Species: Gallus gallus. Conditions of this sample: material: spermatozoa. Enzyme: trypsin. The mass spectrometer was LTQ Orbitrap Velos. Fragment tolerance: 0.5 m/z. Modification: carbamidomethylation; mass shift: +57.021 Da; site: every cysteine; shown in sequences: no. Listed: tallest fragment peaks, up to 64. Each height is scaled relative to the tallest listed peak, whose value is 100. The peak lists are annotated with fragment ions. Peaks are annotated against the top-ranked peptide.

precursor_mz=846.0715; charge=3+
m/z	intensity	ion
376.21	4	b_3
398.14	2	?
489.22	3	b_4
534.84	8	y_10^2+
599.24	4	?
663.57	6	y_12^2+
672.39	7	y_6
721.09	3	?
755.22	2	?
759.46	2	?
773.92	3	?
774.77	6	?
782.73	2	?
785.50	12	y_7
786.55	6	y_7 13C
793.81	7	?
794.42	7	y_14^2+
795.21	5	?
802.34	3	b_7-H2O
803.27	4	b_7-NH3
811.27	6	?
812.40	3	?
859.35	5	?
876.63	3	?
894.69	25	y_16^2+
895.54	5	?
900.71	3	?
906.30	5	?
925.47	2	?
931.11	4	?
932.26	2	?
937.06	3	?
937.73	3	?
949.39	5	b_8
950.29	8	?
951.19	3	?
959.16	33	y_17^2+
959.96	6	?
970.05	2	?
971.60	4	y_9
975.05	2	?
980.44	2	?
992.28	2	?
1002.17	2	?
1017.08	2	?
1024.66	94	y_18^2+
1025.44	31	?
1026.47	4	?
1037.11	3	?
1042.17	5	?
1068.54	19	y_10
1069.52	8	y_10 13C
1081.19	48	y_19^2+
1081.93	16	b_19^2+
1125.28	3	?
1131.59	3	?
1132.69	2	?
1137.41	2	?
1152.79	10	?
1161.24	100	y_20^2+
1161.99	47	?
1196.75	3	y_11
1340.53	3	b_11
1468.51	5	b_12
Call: SQCIMEAEFDEKPADLPSLVEK, 99%
PTMs: only the fixed ones
Formula: C109H174N26O39S2
Mass error: +2.1 ppm
Bonds covered: 13 of 21
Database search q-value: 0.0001
Protein match: Albumin (ALB, P19121)
Observed mass: 2535.193 Da
Order taken from the database: S1-Q2, A7-E8, F9-D10, A14-D15, P17-L19, V20-K22